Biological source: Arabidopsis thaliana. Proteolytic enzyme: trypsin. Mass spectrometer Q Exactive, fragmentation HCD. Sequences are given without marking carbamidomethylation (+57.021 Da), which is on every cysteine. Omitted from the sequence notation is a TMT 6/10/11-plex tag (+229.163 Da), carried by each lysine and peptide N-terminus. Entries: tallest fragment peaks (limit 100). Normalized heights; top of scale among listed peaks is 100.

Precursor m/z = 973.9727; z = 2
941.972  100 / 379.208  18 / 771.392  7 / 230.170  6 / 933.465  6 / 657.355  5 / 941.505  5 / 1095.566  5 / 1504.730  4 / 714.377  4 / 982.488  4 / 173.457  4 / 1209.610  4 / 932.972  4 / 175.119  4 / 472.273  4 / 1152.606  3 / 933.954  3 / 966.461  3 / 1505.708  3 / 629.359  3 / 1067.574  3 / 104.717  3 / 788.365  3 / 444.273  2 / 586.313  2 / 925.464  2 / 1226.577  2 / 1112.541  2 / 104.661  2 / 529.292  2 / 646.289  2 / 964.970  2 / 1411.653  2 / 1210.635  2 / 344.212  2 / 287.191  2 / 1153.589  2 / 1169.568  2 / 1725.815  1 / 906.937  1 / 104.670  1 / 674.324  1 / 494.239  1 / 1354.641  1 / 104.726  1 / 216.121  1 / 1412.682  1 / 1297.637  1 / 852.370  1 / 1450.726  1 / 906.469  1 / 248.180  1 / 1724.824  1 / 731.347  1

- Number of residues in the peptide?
  20 amino acid residues.

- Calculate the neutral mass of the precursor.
  It comes to 1945.931 Da, via (m/z − 1.00728) × 2.

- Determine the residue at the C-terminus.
  Arginine, symbol R.

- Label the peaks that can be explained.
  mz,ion
175.119,y1+
379.208,y3+
494.239,y4+
852.370,y8+
287.191,b1+
344.212,b2+
472.273,b3+
529.292,b4+
586.313,b5+
657.355,b6+
714.377,b7+
771.392,b8+
925.464,b10+
982.488,b11+
1095.566,b12+
1152.606,b13+
1209.610,b14+
674.324,y6-CH4SO+
731.347,y7-CH4SO+
788.365,y8-CH4SO+
1112.541,y12-CH4SO+
1169.568,y13-CH4SO+
1354.641,y16-CH4SO+
1504.730,b17-CH4SO+
444.273,a3+
629.359,a6+
1067.574,a12+
941.972,p-CH4SO++
964.970,p-H2O++
230.170,whole tag

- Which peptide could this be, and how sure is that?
  GGQGGAGGPGGLGGPM(+15.99)DFGR (very high, 99%)

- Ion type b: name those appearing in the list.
  b1, b2, b3, b4, b5, b6, b7, b8, b10, b11, b12, b13 and b14.

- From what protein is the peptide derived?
  ATP-dependent zinc metalloprotease FTSH 5, chloroplastic (FTSH5, Q9FH02), residues 215 to 234 (not unique: other genes encoding it, 3).

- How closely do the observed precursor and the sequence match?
  The m/z should be 973.9707 in theory, so the error is +2.1 ppm.

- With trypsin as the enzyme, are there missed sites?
  No, none.